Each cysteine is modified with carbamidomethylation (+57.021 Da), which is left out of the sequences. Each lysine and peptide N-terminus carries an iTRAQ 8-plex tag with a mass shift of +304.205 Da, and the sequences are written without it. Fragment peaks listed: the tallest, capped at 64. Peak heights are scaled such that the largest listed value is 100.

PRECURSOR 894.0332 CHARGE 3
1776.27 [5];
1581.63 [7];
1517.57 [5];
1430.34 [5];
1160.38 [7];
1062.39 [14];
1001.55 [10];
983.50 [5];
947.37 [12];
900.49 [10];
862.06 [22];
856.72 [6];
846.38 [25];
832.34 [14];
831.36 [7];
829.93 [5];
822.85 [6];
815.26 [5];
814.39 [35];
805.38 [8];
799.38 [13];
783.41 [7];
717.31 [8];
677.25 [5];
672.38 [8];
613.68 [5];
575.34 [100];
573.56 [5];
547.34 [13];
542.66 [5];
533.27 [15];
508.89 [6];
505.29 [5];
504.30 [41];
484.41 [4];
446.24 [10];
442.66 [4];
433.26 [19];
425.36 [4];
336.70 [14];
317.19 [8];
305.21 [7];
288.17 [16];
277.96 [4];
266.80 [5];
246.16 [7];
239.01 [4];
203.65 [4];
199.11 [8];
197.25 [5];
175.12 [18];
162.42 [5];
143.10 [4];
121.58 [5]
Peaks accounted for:
175.12	y1 +R
246.16	y2 +A
317.19	y3 +A
446.24	y4 +E
533.27	y5 +S
815.26	y7 +S[+79.9663]D
1160.38	y10 +DDD
433.26	b1 +Q
504.30	b2 +A
575.34	b3 +A
672.38	b4 +P
900.49	b6 +PM
1001.55	b7 +T
717.31	y7-H3PO4
832.34	y8-H3PO4
947.37	y9-H3PO4
1062.39	y10-H3PO4
1581.63	y15-H3PO4
983.50	b7-H2O
547.34	a3
199.11	int(TP)
305.21	cleaved tag
Proposed peptide: QAAPPMTPTSSM[+15.9949]DDDS[+79.9663]DSEAAR
Confidence in the match: 0.80
Lower-ranked matches: QAAPPMTP[+15.9949]TSSMDDDS[+79.9663]DSEAAR (0.15)

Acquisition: Organism: Phaeodactylum tricornutum. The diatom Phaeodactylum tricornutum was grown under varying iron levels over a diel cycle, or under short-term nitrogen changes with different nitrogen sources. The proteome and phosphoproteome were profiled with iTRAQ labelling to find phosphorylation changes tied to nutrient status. Conditions of this sample: material: cells; fraction: fraction 2. Data were collected on LTQ Orbitrap Velos.